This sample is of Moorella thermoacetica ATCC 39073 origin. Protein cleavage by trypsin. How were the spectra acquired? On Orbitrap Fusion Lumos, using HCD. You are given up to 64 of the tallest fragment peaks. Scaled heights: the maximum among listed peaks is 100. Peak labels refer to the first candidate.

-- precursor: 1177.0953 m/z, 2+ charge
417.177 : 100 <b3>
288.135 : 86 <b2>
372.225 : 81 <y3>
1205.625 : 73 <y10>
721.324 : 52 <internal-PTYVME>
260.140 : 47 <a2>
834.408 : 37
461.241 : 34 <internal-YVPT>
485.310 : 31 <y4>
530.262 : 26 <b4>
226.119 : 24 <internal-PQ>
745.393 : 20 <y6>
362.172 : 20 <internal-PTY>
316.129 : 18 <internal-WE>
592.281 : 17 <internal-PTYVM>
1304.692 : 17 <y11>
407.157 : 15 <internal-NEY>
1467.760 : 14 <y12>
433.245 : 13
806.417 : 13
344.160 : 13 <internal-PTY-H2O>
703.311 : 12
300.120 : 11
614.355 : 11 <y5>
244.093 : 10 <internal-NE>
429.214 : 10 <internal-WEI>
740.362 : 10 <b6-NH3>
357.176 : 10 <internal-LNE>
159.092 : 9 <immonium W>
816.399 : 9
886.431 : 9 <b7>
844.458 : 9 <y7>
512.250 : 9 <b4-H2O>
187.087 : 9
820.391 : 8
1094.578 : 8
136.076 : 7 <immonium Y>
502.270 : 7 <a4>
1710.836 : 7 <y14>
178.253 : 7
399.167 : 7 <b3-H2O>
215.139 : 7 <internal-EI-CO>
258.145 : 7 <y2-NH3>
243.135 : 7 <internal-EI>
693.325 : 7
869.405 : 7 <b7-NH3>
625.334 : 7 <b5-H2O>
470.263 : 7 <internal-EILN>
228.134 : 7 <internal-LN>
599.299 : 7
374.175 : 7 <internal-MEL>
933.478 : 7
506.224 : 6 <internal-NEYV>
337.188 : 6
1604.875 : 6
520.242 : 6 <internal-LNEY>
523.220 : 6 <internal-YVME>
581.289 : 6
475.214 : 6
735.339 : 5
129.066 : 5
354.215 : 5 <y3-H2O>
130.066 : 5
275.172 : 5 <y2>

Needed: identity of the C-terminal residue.
Lysine, K.

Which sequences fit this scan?
TWEILNEYVPTYVMELPQK [99%]

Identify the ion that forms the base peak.
mz=417.177; ion=b3; description=the first 3 residues (TWE), charge 1+